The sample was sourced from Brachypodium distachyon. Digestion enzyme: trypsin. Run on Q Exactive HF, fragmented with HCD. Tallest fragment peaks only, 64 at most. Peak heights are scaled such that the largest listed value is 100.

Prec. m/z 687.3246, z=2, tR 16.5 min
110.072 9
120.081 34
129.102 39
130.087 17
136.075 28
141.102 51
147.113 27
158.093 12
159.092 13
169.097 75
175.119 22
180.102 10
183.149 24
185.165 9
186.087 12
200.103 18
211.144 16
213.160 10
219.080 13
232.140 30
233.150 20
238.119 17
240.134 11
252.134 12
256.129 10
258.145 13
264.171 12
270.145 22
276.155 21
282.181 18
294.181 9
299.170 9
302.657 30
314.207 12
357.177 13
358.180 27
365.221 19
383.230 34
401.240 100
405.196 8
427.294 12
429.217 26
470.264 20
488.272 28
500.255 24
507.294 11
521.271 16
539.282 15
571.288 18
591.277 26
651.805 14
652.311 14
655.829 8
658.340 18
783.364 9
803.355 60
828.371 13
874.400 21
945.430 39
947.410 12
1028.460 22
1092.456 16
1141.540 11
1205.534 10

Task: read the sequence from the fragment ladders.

The precursor is at m/z 687.3246, its charge is 2+, and its neutral mass is 1372.635 Da.

Series: y; read from: C-terminus; start: water plus a proton (19.018):
y1 147.113: +128.095 = K
y2 276.155: +129.042 = E
y3 405.196: +129.041 = E
y4 591.277: +186.081 = W
y6 803.355: +212.078 = a gap, perhaps D + P
y7 874.400: +71.045 = A
y8 945.430: +71.030 = A
y9 1092.456: +147.026 = M(+15.99)
y10 1205.534: +113.078 = L/I
Last y ion to whole peptide (MH+): 168.11 = a gap, perhaps A + P

b ladder, read from the N-terminal end, beginning with a proton (1.007):
b2 169.097: +168.090 = a gap, perhaps A + P
b3 282.181: +113.084 = L/I
b4 429.217: +147.036 = M(+15.99)
b5 500.255: +71.038 = A
b6 571.288: +71.033 = A
b8 783.364: +212.076 = a gap, perhaps D + P

These singly charged ions give only part of the sequence: {168.090}LM(ox)AA{212.076}WEEK. L = Leu or Ile.

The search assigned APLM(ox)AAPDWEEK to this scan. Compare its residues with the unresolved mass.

AP weighs 168.090, for the gap of 168.090.
PD weighs 212.080, for the gap of 212.076.
Calculated mass 1372.633 Da; observed 1372.635 Da.

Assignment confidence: 99%
Marked peaks:
m/z 169.097: b2
m/z 803.355: y6
m/z 141.102: a2
m/z 945.430: y8
m/z 129.102: y1-H2O
m/z 147.113: y1
m/z 358.180: internal PLM(ox)
m/z 591.277: y4
m/z 429.217: b4
m/z 500.255: b5
m/z 1028.460: y9-CH4SO
m/z 276.155: y2
m/z 874.400: y7
m/z 365.221: b4-CH4SO
m/z 282.181: b3
m/z 571.288: b6
m/z 130.087: y1-NH3
m/z 1092.456: y9
m/z 652.311: y11²⁺ 13C
m/z 651.805: y11²⁺
m/z 159.092: imm(W)
m/z 258.145: y2-H2O
m/z 264.171: b3-H2O
m/z 507.294: b6-CH4SO
m/z 240.134: internal AAP
m/z 1205.534: y10
m/z 783.364: b8
m/z 405.196: y3